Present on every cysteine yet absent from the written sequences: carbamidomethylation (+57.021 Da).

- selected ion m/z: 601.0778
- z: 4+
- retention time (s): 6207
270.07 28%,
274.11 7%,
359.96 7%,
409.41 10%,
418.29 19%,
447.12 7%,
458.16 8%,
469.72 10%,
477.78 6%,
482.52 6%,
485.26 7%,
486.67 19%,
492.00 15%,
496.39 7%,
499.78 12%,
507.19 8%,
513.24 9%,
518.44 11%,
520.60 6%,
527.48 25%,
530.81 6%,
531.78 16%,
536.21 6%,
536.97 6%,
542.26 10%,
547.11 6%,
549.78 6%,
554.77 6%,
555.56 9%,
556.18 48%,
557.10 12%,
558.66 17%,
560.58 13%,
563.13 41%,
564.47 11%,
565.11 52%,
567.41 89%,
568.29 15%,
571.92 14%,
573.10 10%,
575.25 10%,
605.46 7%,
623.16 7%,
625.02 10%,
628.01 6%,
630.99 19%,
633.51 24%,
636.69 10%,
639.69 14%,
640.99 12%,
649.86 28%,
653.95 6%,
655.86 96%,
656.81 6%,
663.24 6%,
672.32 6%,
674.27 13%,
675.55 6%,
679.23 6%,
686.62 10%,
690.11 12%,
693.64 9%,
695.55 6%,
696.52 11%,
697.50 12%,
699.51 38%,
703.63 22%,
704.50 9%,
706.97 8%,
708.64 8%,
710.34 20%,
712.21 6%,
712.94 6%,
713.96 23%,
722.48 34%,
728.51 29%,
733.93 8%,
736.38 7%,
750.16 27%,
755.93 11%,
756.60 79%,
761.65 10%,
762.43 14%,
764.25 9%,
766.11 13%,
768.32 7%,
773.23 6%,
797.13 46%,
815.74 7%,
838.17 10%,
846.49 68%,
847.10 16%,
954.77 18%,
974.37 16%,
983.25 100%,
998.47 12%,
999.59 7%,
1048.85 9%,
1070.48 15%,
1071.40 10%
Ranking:
1. EISRHIVFAVLKQAVSEGMSTV (confidence 99%)
Modified residues: none
Formula: C106H177N29O32S
Calculated mass: 2400.2835 Da
Matched intensity: 33%
Bond coverage: 12 of 21
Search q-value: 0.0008
Protein match: NAD-dependent malic enzyme (mae2, P40375)
Observed mass: 2400.282 Da
Peptide ends: one end was not made by the enzyme
Residues the ladder does not order: E1-I6, V10-L11, S16-E17, S20-V22
Fragment assignments:
m/z 710.34: y7
m/z 736.38: b6
m/z 418.29: b7^2
m/z 492.00: b8^2
m/z 527.48: b9^2
m/z 633.51: b11^2
m/z 697.50: b12^2
m/z 761.65: b13^2
m/z 797.13: b14^2
m/z 846.49: b15^2
m/z 565.11: b15^3
m/z 954.77: b17^2
m/z 983.25: b18^2
m/z 655.86: b18^3
m/z 1048.85: b19^2
m/z 699.51: b19^3

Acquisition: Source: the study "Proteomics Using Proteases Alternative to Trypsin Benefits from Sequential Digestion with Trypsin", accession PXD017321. Organism of origin: Schizosaccharomyces pombe OY26. The study compares proteases alternative to trypsin (elastase, AspN, GluC, chymotrypsin, proteinase K), alone or in sequential digestion with trypsin, for protein identification and sequence coverage in fission yeast whole cell lysates. The runs deposited here are replicate digests of one lysate with AspN or GluC. Recorded for this sample: strain: oy26; material: whole cell lysate; extract: in-gel digest with AspN. The protease used was Asp-N. Instrument: LTQ Orbitrap Elite (fragmentation by CID). Fragment m/z values are accurate only to about 0.5.